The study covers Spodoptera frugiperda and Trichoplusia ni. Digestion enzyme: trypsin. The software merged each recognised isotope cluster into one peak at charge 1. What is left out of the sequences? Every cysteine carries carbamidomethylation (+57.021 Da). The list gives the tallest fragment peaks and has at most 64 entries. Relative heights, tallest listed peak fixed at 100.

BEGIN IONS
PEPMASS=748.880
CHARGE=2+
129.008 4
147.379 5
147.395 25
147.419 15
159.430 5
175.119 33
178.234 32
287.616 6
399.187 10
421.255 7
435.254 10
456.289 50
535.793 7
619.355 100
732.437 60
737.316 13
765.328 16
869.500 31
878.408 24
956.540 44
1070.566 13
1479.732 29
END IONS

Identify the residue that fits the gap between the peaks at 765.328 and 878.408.
For a gap of 113.080, the match is leucine or isoleucine (L/I), with residue mass 113.084.

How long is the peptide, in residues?
Residue count: 13.

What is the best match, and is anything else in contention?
{"(-17.03)-QESVNSHIYPAIR": 0.99}

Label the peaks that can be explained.
y1+ at 175.12, y7++ at 435.25, y4+ at 456.29, y9++ at 535.79, y5+ at 619.36, y6+ at 732.44, b7+ at 765.33, y7+ at 869.50, b8+ at 878.41, y8+ at 956.54, y9+ at 1070.57

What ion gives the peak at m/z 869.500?
mz=869.500; ion=y7+; description=the last 7 residues (HIYPAIR), charge 1+